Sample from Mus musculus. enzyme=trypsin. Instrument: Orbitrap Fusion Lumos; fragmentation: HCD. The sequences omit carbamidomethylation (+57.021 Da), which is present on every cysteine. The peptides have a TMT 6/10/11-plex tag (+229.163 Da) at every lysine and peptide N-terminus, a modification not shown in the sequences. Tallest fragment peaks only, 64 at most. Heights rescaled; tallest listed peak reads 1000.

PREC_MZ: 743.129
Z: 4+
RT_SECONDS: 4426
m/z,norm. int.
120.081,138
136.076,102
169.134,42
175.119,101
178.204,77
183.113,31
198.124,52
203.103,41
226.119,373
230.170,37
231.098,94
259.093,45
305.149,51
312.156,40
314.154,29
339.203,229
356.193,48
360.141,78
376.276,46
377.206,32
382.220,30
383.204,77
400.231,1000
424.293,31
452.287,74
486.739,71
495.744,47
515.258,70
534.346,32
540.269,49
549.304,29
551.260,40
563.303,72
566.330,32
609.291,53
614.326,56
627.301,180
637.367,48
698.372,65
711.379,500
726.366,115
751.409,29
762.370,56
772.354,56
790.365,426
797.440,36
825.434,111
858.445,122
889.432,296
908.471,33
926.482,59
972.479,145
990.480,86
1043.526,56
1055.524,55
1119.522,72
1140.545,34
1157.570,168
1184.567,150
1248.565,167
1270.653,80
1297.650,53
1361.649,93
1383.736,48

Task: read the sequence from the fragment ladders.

Precursor m/z = 743.129, charge = 4+, neutral mass = 2968.487 Da.

Starting from water plus a proton (19.018), the y series reads from the C-terminus:
y1 175.119: +156.101 = R
y3 400.231: +225.112 = a gap that fits P + Q (order open)
y4 515.258: +115.027 = D
y5 614.326: +99.068 = V
y6 711.379: +97.053 = P
y7 858.445: +147.066 = F
y9 1043.526: +185.081 = a gap that fits A + N, or G + Q (order open)
y10 1157.570: +114.044 = N
y11 1270.653: +113.083 = L/I
y12 1383.736: +113.083 = L/I
Gap from the last y ion to MH+: 1585.76 = a gap of unknown composition

The b-ion series, read from the N-terminus, with a start of 1.007 (one proton):
b1 377.206: +376.199 = M(+15.99) with the terminal +229.16
b2 540.269: +163.063 = Y
b3 627.301: +87.032 = S
b4 790.365: +163.064 = Y
b5 889.432: +99.067 = V
b6 990.480: +101.048 = T
b7 1119.522: +129.042 = E
b8 1248.565: +129.043 = E
b9 1361.649: +113.084 = L/I

b 1361.649 plus y 1383.736 differs from the neutral mass plus two protons by 225.12 = a gap that fits P + Q (order open)

Result: M(ox)YSYVTEEL[225.12]LLN[185.081]FPVD[225.112]R, incomplete where a mass is shown. Leu and Ile weigh the same, so both are written L.

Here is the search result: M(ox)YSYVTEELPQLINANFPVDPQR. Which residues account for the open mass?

- PQ: calculated 225.111, observed 225.12
- AN: calculated 185.080, observed 185.081
- PQ: calculated 225.111, observed 225.112
Peptide mass: 2968.484 Da (calculated).

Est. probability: 99%
Assigned peaks: 120.081 is immonium F, 136.076 is immonium Y, 175.119 is y1, 198.124 is PQ-CO internal, 203.103 is TE-CO internal, 226.119 is PQ internal, 230.170 is whole tag, 231.098 is TE internal, 259.093 is EE internal, 312.156 is PVD internal, 339.203 is LPQ internal, 356.193 is y6 2+, 360.141 is TEE internal, 377.206 is b1, 382.220 is y3-H2O, 383.204 is y3-NH3, 400.231 is y3, 452.287 is LPQL internal, 515.258 is y4, 540.269 is b2, 563.303 is b3-CH4SO, 566.330 is PQLIN internal, 609.291 is b3-H2O, 614.326 is y5, 627.301 is b3, 637.367 is PQLINA internal, 711.379 is y6, 726.366 is b4-CH4SO, 762.370 is a4, 772.354 is b4-H2O, 790.365 is b4, 825.434 is b5-CH4SO, 858.445 is y7, 889.432 is b5, 926.482 is b6-CH4SO, 990.480 is b6, 1043.526 is y9, 1055.524 is b7-CH4SO, 1119.522 is b7, 1140.545 is y10-NH3, 1157.570 is y10, 1184.567 is b8-CH4SO, 1248.565 is b8, 1270.653 is y11, 1297.650 is b9-CH4SO, 1361.649 is b9, 1383.736 is y12